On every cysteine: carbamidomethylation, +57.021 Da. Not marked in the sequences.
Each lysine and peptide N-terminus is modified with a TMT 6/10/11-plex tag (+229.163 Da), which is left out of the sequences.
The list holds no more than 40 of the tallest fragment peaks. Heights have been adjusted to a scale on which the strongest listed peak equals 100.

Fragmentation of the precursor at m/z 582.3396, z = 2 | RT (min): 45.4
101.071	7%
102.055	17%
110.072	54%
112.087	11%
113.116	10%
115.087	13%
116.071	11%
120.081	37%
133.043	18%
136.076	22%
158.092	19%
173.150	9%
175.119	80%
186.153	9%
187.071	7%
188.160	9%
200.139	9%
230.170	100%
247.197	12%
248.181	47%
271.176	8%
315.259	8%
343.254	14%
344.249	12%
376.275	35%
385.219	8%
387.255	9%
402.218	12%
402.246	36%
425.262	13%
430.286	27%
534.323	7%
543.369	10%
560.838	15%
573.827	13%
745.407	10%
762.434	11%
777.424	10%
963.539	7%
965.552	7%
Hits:
1. R[+0.9840]FIDNLR [90%]
Theoretical neutral mass: 1162.6661 Da | Share of listed intensity explained: 47% | Bond coverage: 4 of 6 | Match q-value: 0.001 | Species: Homo sapiens | Measured neutral mass: 1162.665 Da
Explained peaks: 175.119 (y1), 402.246 (y3), 777.424 (y6), 387.255 (b1), 534.323 (b2), 762.434 (b4), 158.092 (y1-NH3), 271.176 (y2-NH3), 385.219 (y3-NH3), 745.407 (b4-NH3), 573.827 (prec-NH3²⁺), 112.087 (imm. R-NH3), 120.081 (imm. F), 230.170 (whole tag)

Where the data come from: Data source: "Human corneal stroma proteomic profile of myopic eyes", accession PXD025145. The analysed material came from Homo sapiens. Proteolysis was carried out with trypsin. The mass spectrometer used was Q Exactive, with HCD as the fragmentation method.